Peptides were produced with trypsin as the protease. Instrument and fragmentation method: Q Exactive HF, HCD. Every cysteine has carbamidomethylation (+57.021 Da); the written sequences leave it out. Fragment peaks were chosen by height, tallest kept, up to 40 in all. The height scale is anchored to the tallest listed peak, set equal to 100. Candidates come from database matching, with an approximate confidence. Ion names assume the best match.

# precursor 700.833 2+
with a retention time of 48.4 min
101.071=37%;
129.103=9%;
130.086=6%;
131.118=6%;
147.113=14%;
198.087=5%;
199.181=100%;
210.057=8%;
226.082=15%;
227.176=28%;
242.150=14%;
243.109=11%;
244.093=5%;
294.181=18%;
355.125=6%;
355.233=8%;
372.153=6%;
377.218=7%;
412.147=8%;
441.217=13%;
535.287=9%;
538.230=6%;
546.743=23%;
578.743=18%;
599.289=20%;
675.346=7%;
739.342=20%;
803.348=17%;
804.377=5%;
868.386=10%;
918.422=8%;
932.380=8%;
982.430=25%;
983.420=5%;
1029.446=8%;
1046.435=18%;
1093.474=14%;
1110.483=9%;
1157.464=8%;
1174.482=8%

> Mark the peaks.
147.113 → y1 +K
294.181 → y2 +F
441.217 → y3 +M(+15.99)
599.289 → y5 +SA
803.348 → y7 +GM(+15.99)
932.380 → y8 +E
1046.435 → y9 +N
1174.482 → y10 +Q
227.176 → b2 +II
355.233 → b3 +Q
129.103 → y1-H2O
130.086 → y1-NH3
377.218 → y3-CH4SO
535.287 → y5-CH4SO
739.342 → y7-CH4SO
868.386 → y8-CH4SO
982.430 → y9-CH4SO
1110.483 → y10-CH4SO
1157.464 → y10-NH3
578.743 → y10-H2O^2
199.181 → a2
226.082 → internal NE-H2O
242.150 → internal IQ
243.109 → internal QN
244.093 → internal NE
372.153 → internal QNE
101.071 → imm Q

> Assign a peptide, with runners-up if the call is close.
IIQNEGM(+15.99)SAM(+15.99)FK, 99%